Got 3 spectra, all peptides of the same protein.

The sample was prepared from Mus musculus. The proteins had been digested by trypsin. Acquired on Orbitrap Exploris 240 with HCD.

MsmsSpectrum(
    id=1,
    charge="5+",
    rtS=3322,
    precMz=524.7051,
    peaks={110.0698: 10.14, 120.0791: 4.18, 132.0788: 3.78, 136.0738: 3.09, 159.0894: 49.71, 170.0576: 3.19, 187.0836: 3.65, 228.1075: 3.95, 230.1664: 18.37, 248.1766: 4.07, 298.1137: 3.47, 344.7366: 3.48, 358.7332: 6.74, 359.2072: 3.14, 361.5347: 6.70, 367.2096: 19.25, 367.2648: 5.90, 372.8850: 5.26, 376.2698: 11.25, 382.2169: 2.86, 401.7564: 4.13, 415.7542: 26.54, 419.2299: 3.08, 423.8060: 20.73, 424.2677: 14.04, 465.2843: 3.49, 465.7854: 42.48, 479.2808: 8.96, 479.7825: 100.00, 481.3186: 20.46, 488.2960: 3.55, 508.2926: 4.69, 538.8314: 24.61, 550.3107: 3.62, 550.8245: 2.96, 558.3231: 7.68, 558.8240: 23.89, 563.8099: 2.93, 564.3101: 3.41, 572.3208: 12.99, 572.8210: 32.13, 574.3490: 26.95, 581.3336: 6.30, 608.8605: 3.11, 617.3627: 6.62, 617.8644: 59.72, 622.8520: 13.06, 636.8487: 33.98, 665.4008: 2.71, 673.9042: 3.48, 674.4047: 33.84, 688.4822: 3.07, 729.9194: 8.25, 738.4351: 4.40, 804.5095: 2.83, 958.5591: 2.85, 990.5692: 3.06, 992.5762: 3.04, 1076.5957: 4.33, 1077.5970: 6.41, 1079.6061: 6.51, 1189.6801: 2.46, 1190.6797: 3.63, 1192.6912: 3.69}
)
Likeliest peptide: [+229.1629]-EK[+229.1629]NQWQLSADDLK[+229.1629]K[+229.1629] - very strong, 99%
Fragment annotation:
* 159.0894 = imm(W)
* 230.1664 = whole tag
* 358.7332 = b2^2+
* 359.2072 = b1
* 367.2648 = y2^2+
* 376.2698 = y1
* 415.7542 = b3^2+
* 423.8060 = y3^2+
* 479.7825 = b4^2+
* 481.3186 = y4^2+
* 538.8314 = y5^2+
* 563.8099 = b5-H2O^2+
* 564.3101 = b5-NH3^2+
* 572.8210 = b5^2+
* 574.3490 = y6^2+
* 608.8605 = y7-H2O^2+
* 617.8644 = y7^2+
* 636.8487 = b6^2+
* 665.4008 = y8-H2O^2+
* 674.4047 = y8^2+
* 729.9194 = y9-NH3^2+
* 738.4351 = y9^2+
* 958.5591 = b4

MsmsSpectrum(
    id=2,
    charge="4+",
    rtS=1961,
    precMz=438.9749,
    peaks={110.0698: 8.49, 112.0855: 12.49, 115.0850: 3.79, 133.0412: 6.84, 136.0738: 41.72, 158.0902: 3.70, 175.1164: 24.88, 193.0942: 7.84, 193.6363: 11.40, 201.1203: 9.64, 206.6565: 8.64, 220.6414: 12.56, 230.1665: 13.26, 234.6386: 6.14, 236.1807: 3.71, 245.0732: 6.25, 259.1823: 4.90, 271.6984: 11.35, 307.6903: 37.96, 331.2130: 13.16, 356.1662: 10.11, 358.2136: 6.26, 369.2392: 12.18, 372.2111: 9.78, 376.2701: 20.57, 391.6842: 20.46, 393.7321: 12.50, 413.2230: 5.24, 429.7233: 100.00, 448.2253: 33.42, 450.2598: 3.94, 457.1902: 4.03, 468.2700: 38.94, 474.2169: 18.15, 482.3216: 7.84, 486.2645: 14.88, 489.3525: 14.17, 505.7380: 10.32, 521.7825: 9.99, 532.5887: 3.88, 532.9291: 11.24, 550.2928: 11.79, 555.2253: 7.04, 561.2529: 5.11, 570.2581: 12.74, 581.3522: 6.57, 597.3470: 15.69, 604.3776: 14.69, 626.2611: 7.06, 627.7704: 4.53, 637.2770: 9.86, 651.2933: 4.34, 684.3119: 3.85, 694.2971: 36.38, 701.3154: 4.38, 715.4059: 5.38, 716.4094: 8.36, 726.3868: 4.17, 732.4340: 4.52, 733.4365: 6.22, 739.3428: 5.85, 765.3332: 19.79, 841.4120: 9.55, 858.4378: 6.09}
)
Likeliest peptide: [+229.1629]-RLDEDLAGYC[+57.0215]RR - very strong, 99%
Fragment annotation:
* 112.0855 = imm(R-NH3)
* 133.0412 = imm(C(cam))
* 136.0738 = imm(Y)
* 158.0902 = y1-NH3
* 175.1164 = y1
* 193.6363 = b1^2+
* 230.1665 = whole tag
* 245.0732 = internal DE
* 307.6903 = b3^2+
* 331.2130 = y2
* 356.1662 = y5^2+
* 372.2111 = b4^2+
* 391.6842 = y6^2+
* 429.7233 = b5^2+
* 448.2253 = y7^2+
* 474.2169 = y3-NH3
* 482.3216 = b2-NH3
* 486.2645 = b6^2+
* 505.7380 = y8^2+
* 521.7825 = b7^2+
* 550.2928 = b8^2+
* 561.2529 = y9-H2O^2+
* 570.2581 = y9^2+
* 597.3470 = b3-NH3
* 627.7704 = y10^2+
* 637.2770 = y4-NH3
* 684.3119 = y11^2+
* 694.2971 = y5-NH3
* 726.3868 = b4-NH3
* 765.3332 = y6-NH3
* 841.4120 = b5-NH3
* 858.4378 = b5

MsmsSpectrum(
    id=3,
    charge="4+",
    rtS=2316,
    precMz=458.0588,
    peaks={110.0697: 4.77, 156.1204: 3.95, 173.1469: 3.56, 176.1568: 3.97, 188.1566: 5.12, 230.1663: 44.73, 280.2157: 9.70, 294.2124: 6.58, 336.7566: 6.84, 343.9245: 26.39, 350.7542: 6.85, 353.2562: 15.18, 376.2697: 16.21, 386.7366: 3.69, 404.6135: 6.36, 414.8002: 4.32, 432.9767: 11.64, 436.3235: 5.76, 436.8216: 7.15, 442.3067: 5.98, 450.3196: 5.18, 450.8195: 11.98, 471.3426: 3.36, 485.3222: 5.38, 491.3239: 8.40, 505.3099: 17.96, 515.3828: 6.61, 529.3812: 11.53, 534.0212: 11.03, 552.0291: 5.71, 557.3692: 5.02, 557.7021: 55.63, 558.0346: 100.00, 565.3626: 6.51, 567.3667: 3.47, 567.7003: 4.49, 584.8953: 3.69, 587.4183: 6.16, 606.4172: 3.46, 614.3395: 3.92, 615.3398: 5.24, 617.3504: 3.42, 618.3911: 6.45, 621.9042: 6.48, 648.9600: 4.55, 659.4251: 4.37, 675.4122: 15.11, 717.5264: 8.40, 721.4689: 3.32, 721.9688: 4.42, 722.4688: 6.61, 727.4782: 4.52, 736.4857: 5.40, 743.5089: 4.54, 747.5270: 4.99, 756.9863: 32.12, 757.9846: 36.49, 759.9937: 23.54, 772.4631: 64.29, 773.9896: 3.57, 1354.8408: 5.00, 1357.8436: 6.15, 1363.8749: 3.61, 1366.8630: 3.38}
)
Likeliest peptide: [+229.1629]-K[+229.1629]LK[+229.1629]PGLEK[+229.1629] - very strong, 99%
Fragment annotation:
* 230.1663 = whole tag
* 294.2124 = b1^2+
* 350.7542 = b2^2+
* 353.2562 = b3^3+
* 376.2697 = y1
* 386.7366 = y5^2+
* 404.6135 = b5^3+
* 442.3067 = b6^3+
* 485.3222 = b7^3+
* 505.3099 = y2
* 529.3812 = b3^2+
* 565.3626 = y6^2+
* 587.4183 = b1
* 606.4172 = b5^2+
* 618.3911 = y3
* 621.9042 = y7^2+
* 675.4122 = y4
* 727.4782 = b7^2+
* 772.4631 = y5

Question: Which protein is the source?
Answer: 2',3'-cyclic-nucleotide 3'-phosphodiesterase (Cnp, P16330).

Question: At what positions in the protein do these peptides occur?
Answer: RLDEDLAGYCRR (102-113), EKNQWQLSADDLKK (162-175), KLKPGLEK (175-182).

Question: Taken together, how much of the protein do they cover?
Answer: Residue count: 33 covered of 420 total (8%).